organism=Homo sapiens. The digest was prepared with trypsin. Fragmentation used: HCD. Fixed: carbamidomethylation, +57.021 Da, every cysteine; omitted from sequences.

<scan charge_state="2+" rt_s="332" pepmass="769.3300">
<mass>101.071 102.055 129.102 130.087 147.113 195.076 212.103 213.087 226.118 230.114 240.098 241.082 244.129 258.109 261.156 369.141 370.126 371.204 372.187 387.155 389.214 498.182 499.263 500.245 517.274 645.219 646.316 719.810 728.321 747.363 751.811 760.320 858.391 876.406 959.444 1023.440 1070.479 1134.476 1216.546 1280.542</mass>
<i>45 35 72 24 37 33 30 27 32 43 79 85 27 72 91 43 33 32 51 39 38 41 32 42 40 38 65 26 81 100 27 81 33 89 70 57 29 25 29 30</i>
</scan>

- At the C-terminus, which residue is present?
  K, that is, lysine.

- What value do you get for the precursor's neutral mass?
  Taking the proton mass 1.00728 off the m/z and then multiplying by 2 gives 1536.645 Da.

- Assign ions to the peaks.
  147.113 y1, 261.156 y2, 389.214 y3, 517.274 y4, 646.316 y5, 747.363 y6, 876.406 y7, 1023.440 y8, 1280.542 y10, 258.109 b2, 387.155 b3, 129.102 y1-H2O, 130.087 y1-NH3, 244.129 y2-NH3, 371.204 y3-H2O, 372.187 y3-NH3, 499.263 y4-H2O, 500.245 y4-NH3, 858.391 y7-H2O, 959.444 y8-CH4SO, 1134.476 y9-NH3, 1216.546 y10-CH4SO, 240.098 b2-H2O, 241.082 b2-NH3, 369.141 b3-H2O, 370.126 b3-NH3, 498.182 b4-NH3, 645.219 b5-NH3, 101.071 a1, 230.114 a2, 760.320 parent-H2O++, 102.055 imm. E

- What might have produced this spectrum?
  {"QEEQM(+15.99)ETEQQNK": "very likely, 90%"}